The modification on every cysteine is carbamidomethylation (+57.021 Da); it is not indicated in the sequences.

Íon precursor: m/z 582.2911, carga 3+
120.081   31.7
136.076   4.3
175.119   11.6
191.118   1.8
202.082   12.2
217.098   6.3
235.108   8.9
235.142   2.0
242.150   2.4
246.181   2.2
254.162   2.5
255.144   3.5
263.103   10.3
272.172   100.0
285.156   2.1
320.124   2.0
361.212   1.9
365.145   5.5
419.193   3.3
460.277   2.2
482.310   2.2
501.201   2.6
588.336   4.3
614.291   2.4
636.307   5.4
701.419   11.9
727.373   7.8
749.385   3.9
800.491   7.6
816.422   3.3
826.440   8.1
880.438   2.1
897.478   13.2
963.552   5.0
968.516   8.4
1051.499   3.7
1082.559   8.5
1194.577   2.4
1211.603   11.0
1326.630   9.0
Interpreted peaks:
- y(1), 175.119
- y(2), 272.172
- b(2), 263.103
- y(2)-H2O, 254.162
- y(2)-NH3, 255.144
- a(2), 235.108
- int(AAV), 242.150
- imm. F, 120.081
Peptide call: FDENAAVLIRDGGDPR (60%)
Observed mass: 1743.851 Da
Apparently also in the isolation window: SNYVIQVDVK, 2+, precursor 582.82. Ions: b(2) 202.082, y(2) 246.181, b(3) 365.145, y(4) 460.277, y(5) 588.336, y(6) 701.419, y(7) 800.491, y(8) 963.552

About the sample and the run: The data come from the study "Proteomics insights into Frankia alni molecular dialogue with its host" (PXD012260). The biological source of the sample is Frankia alni ACN14a. Sample details: strain: ACN14a. Cleavage enzyme: trypsin. The measurements were made on Q Exactive.